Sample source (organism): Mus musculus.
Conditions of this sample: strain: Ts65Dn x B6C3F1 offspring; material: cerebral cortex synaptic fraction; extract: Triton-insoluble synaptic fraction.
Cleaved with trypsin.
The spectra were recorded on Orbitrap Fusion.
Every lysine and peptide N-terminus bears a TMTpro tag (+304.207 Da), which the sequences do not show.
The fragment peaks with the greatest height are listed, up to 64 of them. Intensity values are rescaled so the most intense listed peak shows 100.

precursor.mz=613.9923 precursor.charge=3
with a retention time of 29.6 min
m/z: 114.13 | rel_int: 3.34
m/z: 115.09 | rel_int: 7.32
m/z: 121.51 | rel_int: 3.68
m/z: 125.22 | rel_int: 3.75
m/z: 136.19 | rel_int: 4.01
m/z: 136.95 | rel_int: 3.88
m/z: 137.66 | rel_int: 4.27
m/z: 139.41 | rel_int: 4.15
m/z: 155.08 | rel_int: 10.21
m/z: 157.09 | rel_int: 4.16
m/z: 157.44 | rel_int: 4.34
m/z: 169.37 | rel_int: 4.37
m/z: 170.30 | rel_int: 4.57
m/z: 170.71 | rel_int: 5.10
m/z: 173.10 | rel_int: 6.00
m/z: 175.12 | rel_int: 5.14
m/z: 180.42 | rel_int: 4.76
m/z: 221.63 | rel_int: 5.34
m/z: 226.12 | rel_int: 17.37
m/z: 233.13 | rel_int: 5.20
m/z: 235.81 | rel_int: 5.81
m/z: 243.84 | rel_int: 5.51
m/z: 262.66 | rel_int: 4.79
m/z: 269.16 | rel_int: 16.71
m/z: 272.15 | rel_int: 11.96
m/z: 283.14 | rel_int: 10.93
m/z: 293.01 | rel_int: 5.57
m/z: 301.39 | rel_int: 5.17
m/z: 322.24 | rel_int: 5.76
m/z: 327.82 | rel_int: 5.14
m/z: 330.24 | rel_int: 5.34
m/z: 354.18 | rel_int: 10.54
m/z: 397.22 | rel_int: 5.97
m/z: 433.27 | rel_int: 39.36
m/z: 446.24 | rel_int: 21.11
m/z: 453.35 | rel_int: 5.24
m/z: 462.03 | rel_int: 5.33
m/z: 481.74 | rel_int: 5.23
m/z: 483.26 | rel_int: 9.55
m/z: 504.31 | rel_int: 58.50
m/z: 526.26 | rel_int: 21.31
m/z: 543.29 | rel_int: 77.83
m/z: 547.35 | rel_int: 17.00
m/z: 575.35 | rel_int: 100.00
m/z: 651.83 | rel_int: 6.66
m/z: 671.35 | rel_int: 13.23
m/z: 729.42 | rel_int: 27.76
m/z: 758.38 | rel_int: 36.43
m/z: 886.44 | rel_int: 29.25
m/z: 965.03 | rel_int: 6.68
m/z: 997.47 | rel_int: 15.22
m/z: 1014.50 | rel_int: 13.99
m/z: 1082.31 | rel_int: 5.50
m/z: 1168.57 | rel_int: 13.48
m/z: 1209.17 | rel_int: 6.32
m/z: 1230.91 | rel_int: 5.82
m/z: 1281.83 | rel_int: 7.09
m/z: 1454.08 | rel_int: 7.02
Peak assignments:
175.12  y(1)
446.24  y(4)
543.29  y(5)
272.15  y(5)(2+)
671.35  y(6)
758.38  y(7)
886.44  y(8)
1014.50  y(9)
1168.57  y(11)
433.27  b(1)
504.31  b(2)
575.35  b(3)
729.42  b(5)
526.26  y(5)-NH3
997.47  y(9)-NH3
547.35  a(3)
155.08  int(PG)
226.12  int(PQ)
283.14  int(GPQ)
354.18  int(PQQ)
Interpretation: QAAPGPQQSQPPSSR 99%
Modifications: only the fixed ones | Chemical formula: C71[13C]7H127N23[15N]2O26 | Explained intensity: 72% | Cleavages seen: 12 of 14 | Taxon: Mus musculus